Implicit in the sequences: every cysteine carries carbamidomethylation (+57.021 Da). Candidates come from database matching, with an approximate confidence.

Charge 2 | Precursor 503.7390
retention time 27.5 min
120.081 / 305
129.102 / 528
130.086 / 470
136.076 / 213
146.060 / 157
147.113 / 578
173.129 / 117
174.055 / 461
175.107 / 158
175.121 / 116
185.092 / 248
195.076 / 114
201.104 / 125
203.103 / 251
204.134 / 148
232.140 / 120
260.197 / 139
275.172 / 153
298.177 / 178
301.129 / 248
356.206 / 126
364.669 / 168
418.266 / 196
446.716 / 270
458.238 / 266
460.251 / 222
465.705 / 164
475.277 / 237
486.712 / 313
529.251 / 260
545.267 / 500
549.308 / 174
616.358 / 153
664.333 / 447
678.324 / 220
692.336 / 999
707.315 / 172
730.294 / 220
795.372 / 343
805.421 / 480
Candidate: NPMDMGTIK
Certainty: 0.99
Modified residues: none
Calculated monoisotopic mass: 1005.4623 Da
Matched intensity: 30%
Bonds covered: 7 of 8
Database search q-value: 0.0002
Organism: Homo sapiens
Neutral mass: 1005.463 Da
Fragment assignments:
147.113 y1+ +K
260.197 y2+ +I
418.266 y4+ +GT
549.308 y5+ +M
664.333 y6+ +D
795.372 y7+ +M
446.716 y8++ +P
129.102 y1-H2O+
130.086 y1-NH3+
195.076 b2-NH3+

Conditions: The sample originates from Homo sapiens. Protease for the digest: trypsin. For these measurements the instrument was Orbitrap Exploris 480 and fragmentation was done by HCD.